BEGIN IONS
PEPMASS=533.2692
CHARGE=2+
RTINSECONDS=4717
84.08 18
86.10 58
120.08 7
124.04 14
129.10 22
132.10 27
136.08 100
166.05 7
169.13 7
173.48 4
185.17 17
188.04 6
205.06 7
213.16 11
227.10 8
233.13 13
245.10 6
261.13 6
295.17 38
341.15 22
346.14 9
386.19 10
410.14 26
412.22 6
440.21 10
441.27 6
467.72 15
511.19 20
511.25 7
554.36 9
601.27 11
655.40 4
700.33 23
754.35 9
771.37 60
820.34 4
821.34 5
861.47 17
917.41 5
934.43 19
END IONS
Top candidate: M[Oxidation]LPENVAYL
Certainty: 0.99
Modifications: oxidation on M1 | Chemical formula: C48H76N10O15S | Calculated monoisotopic mass: 1064.5212 Da | Error: +2.5 ppm | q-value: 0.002 | Protein's organism: Homo sapiens
Fragment ions:
132.10	y1
295.17	y2
261.13	b2
601.27	b5
700.33	b6
771.37	b7
934.43	b8
754.35	b7-NH3
917.41	b8-NH3
233.13	a2
227.10	int. PE
341.15	int. PEN
440.21	int. PENV
511.25	int. PENVA
86.10	immonium L/I
136.08	immonium Y

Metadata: The sample was obtained from Homo sapiens. Recorded for this sample: run type: fraction series; strain: SK-N-MC expressing HLA-A*02:01; material: cells; health: Ewing sarcoma; treatment: interferon gamma; dose: 100 IU/mL; time: 24 h; extract: HLA class I peptides (bb7.2 immunoprecipitation); fraction: 4. Protease treatment was omitted before the peptides were measured. Mass spectrometer: Orbitrap Fusion. Fragmentation method: HCD.